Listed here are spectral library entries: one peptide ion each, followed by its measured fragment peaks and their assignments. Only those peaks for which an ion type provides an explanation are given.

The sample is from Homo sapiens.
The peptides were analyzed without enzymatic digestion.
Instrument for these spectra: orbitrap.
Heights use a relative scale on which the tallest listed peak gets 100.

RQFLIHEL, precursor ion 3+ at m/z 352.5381
[1055.60, 13] precursor
[658.40, 3] b5
[641.38, 1] b5-NH3
[624.37, 3] y5
[545.32, 3] b4
[517.32, 2] a4
[511.29, 17] y4
[493.28, 5] y4-H2O
[432.24, 52] b3
[415.21, 10] b3-NH3
[404.24, 40] a3
[398.20, 27] y3
[380.19, 17] y3-H2O
[364.23, 6] internal LIH
[285.17, 47] b2
[268.14, 4] b2-NH3
[267.11, 12] internal HE
[257.17, 9] a2
[251.15, 39] internal IH
[249.10, 3] internal HE-H2O
[243.13, 3] y2-H2O
[223.15, 5] internal IH-CO
[208.11, 2] b3-NH3++
[134.57, 1] b2-NH3++
[132.10, 1] y1
[120.08, 62] imm(F)
[112.09, 5] imm(R-NH3)
[110.07, 19] imm(H)
[102.06, 1] imm(E)
[86.10, 100] imm(L/I)
[84.05, 3] imm(E-H2O)
Match confidence: confident

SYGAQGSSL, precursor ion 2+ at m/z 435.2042
[633.26, 2] b7-H2O
[473.24, 3] y5-H2O
[379.16, 6] b4
[363.18, 2] y4
[361.15, 2] b4-H2O
[351.17, 3] a4
[345.18, 3] y4-H2O
[314.15, 10] internal GAQG
[308.12, 24] b3
[273.12, 2] internal QGS
[257.12, 8] internal GAQ
[255.11, 3] internal QGS-H2O
[251.10, 17] b2
[223.11, 100] a2
[219.13, 40] y2
[201.12, 15] y2-H2O
[186.09, 7] internal QG
[175.07, 3] internal SS
[147.08, 1] internal SS-CO
[136.08, 28] imm(Y)
[132.10, 50] y1
[129.07, 10] internal GA
[101.07, 14] imm(Q)
[86.10, 98] imm(L/I)
[84.04, 7] imm(Q-NH3)
Match confidence: confident

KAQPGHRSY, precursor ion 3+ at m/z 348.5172
[716.34, 100] y6
[619.30, 15] y5
[562.27, 19] y4
[448.24, 2] internal PGHR
[425.21, 8] y3
[414.20, 11] y7-NH3++
[413.70, 7] y7-H2O++
[342.84, 9] precursor-NH3+++
[328.20, 4] b3
[311.17, 12] b3-NH3
[281.64, 5] y4++
[183.11, 2] b2-NH3
[136.08, 11] imm(Y)
[110.07, 9] imm(H)
[101.07, 3] imm(Q)
[84.08, 88] imm(K-NH3)
[84.04, 4] imm(Q-NH3)
Match confidence: confident

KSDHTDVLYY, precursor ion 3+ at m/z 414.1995
[896.44, 8] b8
[878.44, 3] b8-H2O
[868.45, 2] a8
[783.36, 15] b7
[765.35, 6] b7-H2O
[755.37, 13] a7
[684.29, 19] b6
[667.27, 6] b6-NH3
[666.28, 1] b6-H2O
[468.22, 1] b4
[392.18, 5] b7++
[345.15, 2] y2
[182.08, 28] y1
[166.09, 3] b3++
[136.08, 100] imm(Y)
[110.07, 9] imm(H)
[86.10, 18] imm(L/I)
Match confidence: confident